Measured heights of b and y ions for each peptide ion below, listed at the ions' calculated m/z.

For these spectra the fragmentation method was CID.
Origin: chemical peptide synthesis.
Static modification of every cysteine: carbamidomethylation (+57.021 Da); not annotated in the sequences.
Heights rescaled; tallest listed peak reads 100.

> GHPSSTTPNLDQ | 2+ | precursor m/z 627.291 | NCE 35
195.088 (3) b(2)
262.103 (15) y(2)
284.130 (1) b(6)++
292.140 (1) b(3)
375.187 (4) y(3)
379.172 (3) b(4)
383.180 (1) b(8)++
440.201 (19) b(9)++
466.204 (3) b(5)
489.230 (9) y(4)
496.743 (16) b(10)++
554.257 (75) b(11)++
567.252 (10) b(6)
586.283 (100) y(5)
668.300 (86) b(7)
687.331 (12) y(6)
765.353 (2) b(8)
788.378 (2) y(7)
875.411 (2) y(8)
879.396 (14) b(9)
962.443 (1) y(9)
992.480 (52) b(10)
1059.495 (7) y(10)
1107.506 (42) b(11)

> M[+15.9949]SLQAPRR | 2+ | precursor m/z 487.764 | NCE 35
175.119 (88) y(1)
235.075 (91) b(2)
250.159 (9) y(4)++
314.188 (20) y(5)++
331.220 (12) y(2)
348.159 (54) b(3)
370.730 (68) y(6)++
400.708 (13) b(7)++
414.246 (27) y(7)++
428.273 (87) y(3)
476.217 (41) b(4)
499.310 (56) y(4)
547.254 (25) b(5)
627.369 (39) y(5)
740.453 (21) y(6)
800.408 (100) b(7)
827.485 (5) y(7)

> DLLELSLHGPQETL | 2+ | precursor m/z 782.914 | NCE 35
229.118 (2) b(2)
233.150 (4) y(2)
342.202 (4) b(3)
362.192 (3) y(3)
391.196 (1) y(7)++
461.256 (1) b(8)++
471.245 (9) b(4)
490.251 (1) y(4)
491.254 (1) y(9)++
538.293 (1) b(10)++
584.329 (13) b(5)
587.304 (9) y(5)
602.322 (6) b(11)++
612.317 (1) y(11)++
644.325 (13) y(6)
666.843 (47) b(12)++
668.859 (9) y(12)++
671.361 (7) b(6)
717.367 (100) b(13)++
725.401 (2) y(13)++
784.445 (1) b(7)
894.468 (9) y(8)
921.504 (18) b(8)
978.525 (9) b(9)
981.500 (26) y(9)
1075.578 (2) b(10)
1094.584 (11) y(10)
1203.637 (18) b(11)
1223.627 (6) y(11)
1332.679 (25) b(12)
1336.711 (1) y(12)
1433.727 (1) b(13)

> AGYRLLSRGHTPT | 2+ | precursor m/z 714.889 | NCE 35
217.118 (18) y(2)
292.129 (1) b(3)
318.166 (10) y(3)
334.677 (1) y(6)++
378.193 (1) y(7)++
381.219 (4) b(7)++
434.735 (3) y(8)++
448.230 (31) b(4)
455.225 (7) y(4)
459.269 (6) b(8)++
491.277 (3) y(9)++
512.246 (16) y(5)
556.310 (30) b(10)++
561.314 (12) b(5)
569.328 (14) y(10)++
606.833 (32) b(11)++
650.860 (15) y(11)++
655.360 (100) b(12)++
668.347 (12) y(6)
674.398 (48) b(6)
679.370 (22) y(12)++
755.379 (17) y(7)
761.430 (6) b(7)
868.464 (20) y(8)
917.532 (28) b(8)
974.553 (11) b(9)
981.548 (41) y(9)
1111.612 (2) b(10)
1137.649 (1) y(10)
1212.660 (1) b(11)
1300.712 (1) y(11)
1309.712 (1) b(12)

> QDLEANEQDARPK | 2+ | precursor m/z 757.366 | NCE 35
244.093 (14) b(2)
244.166 (14) y(2)
357.177 (8) b(3)
400.267 (10) y(3)
422.220 (1) y(7)++
471.304 (71) y(4)
479.241 (3) y(8)++
486.219 (8) b(4)
514.760 (19) y(9)++
557.257 (6) b(5)
579.281 (9) y(10)++
586.331 (17) y(5)
635.787 (100) b(11)++
635.823 (100) y(11)++
671.299 (4) b(6)
684.313 (21) b(12)++
693.336 (14) y(12)++
714.389 (28) y(6)
800.342 (5) b(7)
843.432 (19) y(7)
928.401 (3) b(8)
957.475 (35) y(8)
1028.512 (45) y(9)
1043.428 (25) b(9)
1114.465 (3) b(10)
1157.555 (18) y(10)
1270.566 (28) b(11)
1270.639 (28) y(11)
1367.619 (1) b(12)
1385.666 (5) y(12)

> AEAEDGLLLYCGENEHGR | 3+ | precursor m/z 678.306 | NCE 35
201.087 (3) b(2)
232.140 (1) y(2)
249.625 (1) y(4)++
272.124 (2) b(3)
306.646 (1) y(5)++
369.199 (1) y(3)
371.167 (1) y(6)++
399.678 (1) y(7)++
401.167 (1) b(4)
479.693 (2) y(8)++
498.242 (1) y(4)
516.194 (2) b(5)
561.225 (7) y(9)++
573.215 (1) b(6)
612.285 (5) y(5)
617.767 (8) y(10)++
674.309 (1) y(11)++
686.299 (1) b(7)
730.851 (2) y(12)++
741.327 (1) y(6)
759.362 (13) y(13)++
798.349 (1) y(7)
799.383 (2) b(8)
816.875 (20) y(14)++
881.397 (20) y(15)++
901.388 (2) b(16)++
912.467 (1) b(9)
916.915 (100) y(16)++
929.899 (1) b(17)++
958.380 (1) y(8)
981.437 (2) y(17)++
1075.531 (1) b(10)
1121.443 (1) y(9)
1234.527 (1) y(10)
1235.561 (1) b(11)
1292.583 (1) b(12)
1347.611 (1) y(11)
1421.625 (1) b(13)
1460.695 (1) y(12)
1517.717 (1) y(13)
1535.668 (1) b(14)
1664.711 (1) b(15)

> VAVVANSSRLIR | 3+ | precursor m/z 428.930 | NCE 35
171.113 (10) b(2)
175.119 (1) y(1)
201.147 (1) y(3)++
270.181 (5) b(3)
279.198 (1) y(4)++
288.203 (1) y(2)
322.714 (1) y(5)++
366.230 (2) y(6)++
369.250 (2) b(4)
401.287 (1) y(3)
423.251 (5) y(7)++
440.287 (1) b(5)
442.751 (1) b(9)++
458.770 (14) y(8)++
499.293 (1) b(10)++
508.304 (25) y(9)++
554.330 (1) b(6)
557.838 (100) y(10)++
593.357 (8) y(11)++
641.362 (1) b(7)

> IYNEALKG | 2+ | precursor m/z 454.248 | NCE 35
204.134 (10) y(2)
277.155 (28) b(2)
316.174 (1) y(6)++
317.218 (5) y(3)
388.255 (7) y(4)
391.198 (4) b(3)
397.706 (2) y(7)++
416.732 (14) b(7)++
517.298 (8) y(5)
520.240 (3) b(4)
591.277 (5) b(5)
631.341 (100) y(6)
704.361 (19) b(6)
794.404 (18) y(7)
832.456 (1) b(7)

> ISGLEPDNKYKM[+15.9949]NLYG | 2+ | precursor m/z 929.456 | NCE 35
352.187 (1) y(3)
371.229 (5) b(4)
466.230 (2) y(4)
477.748 (1) b(9)++
500.271 (38) b(5)
559.280 (1) b(10)++
573.784 (2) y(9)++
597.324 (2) b(6)
613.265 (7) y(5)
623.327 (23) b(11)++
631.298 (1) y(10)++
679.824 (27) y(11)++
696.845 (5) b(12)++
712.351 (12) b(7)
741.360 (33) y(6)
744.345 (9) y(12)++
753.867 (22) b(13)++
800.887 (2) y(13)++
810.409 (84) b(14)++
826.394 (20) b(8)
829.398 (30) y(14)++
872.914 (11) y(15)++
891.940 (93) b(15)++
904.423 (14) y(7)
954.489 (7) b(9)
1032.518 (8) y(8)
1117.552 (21) b(10)
1146.561 (29) y(9)
1245.647 (19) b(11)
1261.588 (3) y(10)
1358.641 (100) y(11)
1392.683 (4) b(12)
1487.683 (7) y(12)
1506.726 (3) b(13)
1619.810 (1) b(14)
1657.789 (1) y(14)
1744.821 (1) y(15)